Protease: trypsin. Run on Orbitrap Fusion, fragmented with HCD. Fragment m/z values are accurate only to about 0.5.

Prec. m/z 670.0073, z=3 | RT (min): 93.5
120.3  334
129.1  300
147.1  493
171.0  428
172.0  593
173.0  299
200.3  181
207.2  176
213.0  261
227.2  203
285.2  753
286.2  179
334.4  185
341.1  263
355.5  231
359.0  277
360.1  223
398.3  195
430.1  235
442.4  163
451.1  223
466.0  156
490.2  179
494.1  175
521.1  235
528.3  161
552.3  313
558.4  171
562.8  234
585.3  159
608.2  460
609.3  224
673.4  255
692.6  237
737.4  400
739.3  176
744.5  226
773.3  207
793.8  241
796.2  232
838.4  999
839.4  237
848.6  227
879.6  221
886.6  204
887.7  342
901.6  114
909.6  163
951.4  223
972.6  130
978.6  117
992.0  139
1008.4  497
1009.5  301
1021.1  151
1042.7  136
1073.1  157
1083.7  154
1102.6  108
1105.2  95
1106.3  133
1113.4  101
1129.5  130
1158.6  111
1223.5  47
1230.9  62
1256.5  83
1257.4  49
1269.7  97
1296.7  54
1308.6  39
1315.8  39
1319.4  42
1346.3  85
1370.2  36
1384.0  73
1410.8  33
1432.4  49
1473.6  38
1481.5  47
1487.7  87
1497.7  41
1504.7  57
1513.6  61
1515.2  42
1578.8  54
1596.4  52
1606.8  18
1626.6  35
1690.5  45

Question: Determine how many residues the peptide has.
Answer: 19 residues.

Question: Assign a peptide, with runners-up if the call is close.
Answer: NGIIGDMGELGITESFQVK
Certainty: 0.99
Also possible: n/a

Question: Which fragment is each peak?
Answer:
120.3 imm. F
129.1 y1-H2O
147.1 y1
172.0 b2
285.2 b3
398.3 b4
521.1 y4
552.3 b6-H2O or y10-H2O 2+
608.2 y5
609.3 y5 iso1
673.4 a7
737.4 y6
744.5 b15 2+
838.4 y7
839.4 y7 iso1
951.4 y8
1008.4 y9
1009.5 y9 iso1
1487.7 b15

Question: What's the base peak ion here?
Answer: That's y7 at m/z 838.4, in other words the last 7 residues (TESFQVK), charge 1+.

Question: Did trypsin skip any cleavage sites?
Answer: No, none.

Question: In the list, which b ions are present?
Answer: b2, b3, b4 and b15.

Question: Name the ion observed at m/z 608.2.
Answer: m/z 608.2: y5, the last 5 residues (SFQVK), charge 1+.